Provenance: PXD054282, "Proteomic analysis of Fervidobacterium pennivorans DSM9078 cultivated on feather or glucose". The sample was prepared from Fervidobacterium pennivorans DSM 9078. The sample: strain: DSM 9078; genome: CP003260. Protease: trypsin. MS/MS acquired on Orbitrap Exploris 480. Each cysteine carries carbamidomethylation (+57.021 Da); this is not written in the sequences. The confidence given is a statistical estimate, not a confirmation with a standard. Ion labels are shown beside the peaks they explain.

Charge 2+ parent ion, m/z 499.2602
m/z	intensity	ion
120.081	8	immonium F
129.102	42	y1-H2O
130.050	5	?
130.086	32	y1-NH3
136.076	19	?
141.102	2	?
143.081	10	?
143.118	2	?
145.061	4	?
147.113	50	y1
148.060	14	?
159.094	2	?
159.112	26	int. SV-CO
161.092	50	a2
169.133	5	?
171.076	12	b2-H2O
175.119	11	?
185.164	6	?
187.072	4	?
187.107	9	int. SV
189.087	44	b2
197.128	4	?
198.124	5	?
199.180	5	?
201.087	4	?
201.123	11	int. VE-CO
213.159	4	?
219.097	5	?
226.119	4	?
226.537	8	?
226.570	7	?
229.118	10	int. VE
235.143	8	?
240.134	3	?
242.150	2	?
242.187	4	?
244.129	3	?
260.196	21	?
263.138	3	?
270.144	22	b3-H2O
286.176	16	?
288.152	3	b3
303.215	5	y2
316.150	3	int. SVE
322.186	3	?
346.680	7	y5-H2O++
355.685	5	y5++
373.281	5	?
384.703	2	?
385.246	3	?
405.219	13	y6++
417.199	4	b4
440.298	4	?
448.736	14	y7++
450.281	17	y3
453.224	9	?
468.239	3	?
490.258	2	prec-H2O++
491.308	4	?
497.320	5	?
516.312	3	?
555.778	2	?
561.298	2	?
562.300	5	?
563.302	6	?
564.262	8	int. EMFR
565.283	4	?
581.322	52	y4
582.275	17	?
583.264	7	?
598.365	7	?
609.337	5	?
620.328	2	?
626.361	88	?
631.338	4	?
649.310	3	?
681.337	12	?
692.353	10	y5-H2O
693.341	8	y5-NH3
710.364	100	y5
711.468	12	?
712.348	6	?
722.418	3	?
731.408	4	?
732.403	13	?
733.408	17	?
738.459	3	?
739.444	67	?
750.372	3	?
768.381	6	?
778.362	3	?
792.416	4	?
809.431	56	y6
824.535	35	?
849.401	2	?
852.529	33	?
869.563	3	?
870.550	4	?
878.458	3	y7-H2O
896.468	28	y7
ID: TSVEMFRK
Conf.: confident
Alternatives: -
PTMs: none; Elemental formula: C43H72N12O13S; Cleavages seen: 7 of 7; Neutral mass: 996.506 Da; Cleavage: one end was not made by the enzyme; Order taken from the database: none